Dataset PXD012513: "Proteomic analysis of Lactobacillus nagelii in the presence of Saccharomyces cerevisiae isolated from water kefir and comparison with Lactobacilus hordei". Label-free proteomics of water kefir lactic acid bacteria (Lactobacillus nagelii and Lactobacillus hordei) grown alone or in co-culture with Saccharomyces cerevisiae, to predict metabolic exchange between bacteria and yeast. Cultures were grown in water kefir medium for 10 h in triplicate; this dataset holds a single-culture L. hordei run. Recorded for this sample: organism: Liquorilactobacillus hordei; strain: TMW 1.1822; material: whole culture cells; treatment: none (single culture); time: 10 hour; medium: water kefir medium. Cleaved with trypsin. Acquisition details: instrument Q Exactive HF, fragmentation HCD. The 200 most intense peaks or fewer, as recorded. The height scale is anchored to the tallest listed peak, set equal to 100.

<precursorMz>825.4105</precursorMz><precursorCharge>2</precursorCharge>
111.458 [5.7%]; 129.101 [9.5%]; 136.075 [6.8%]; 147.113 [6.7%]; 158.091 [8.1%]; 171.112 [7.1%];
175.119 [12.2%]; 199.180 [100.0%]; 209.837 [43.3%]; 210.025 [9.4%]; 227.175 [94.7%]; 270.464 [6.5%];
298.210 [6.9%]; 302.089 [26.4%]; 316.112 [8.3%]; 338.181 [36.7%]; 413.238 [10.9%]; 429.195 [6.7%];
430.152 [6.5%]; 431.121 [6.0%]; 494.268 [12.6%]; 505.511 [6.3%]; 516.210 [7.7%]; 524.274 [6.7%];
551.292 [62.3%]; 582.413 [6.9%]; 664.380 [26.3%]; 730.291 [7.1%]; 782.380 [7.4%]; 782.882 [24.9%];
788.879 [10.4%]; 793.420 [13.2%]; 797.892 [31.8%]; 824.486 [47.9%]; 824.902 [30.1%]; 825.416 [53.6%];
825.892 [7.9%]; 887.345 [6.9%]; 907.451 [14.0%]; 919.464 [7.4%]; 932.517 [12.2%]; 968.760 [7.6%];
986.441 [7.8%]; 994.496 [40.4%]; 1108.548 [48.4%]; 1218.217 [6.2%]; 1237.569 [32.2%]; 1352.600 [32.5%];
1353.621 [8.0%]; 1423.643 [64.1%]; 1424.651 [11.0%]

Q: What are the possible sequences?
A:
1. ILADENSNELGGVYR	99%

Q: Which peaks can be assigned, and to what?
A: Imm-Y = 136.075 | y1-NH3 = 158.091 | internal LG = 171.112 | y1 = 175.119 | a2 = 199.180 | b2 = 227.175 | b3 = 298.210 | internal ADE = 316.112 | y2 = 338.181 | b4 = 413.238 | internal LADE = 429.195 | y4 = 494.268 | b5-H2O = 524.274 | y5 = 551.292 | y6 = 664.380 | y7 = 793.420 | y8 = 907.451 | b9 = 986.441 | y9 = 994.496 | y10 = 1108.548 | y11 = 1237.569 | y12 = 1352.600 | y13 = 1423.643 | y13 iso1 = 1424.651

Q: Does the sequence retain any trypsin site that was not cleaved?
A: No missed sites.

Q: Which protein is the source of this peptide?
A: ATP-dependent DNA helicase RecG (BSQ49_07605, A0A3Q8CYU2, Liquorilactobacillus hordei), residues 130 to 144.

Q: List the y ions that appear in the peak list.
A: y1, y2, y4, y5, y6, y7, y8, y9, y10, y11, y12 and y13.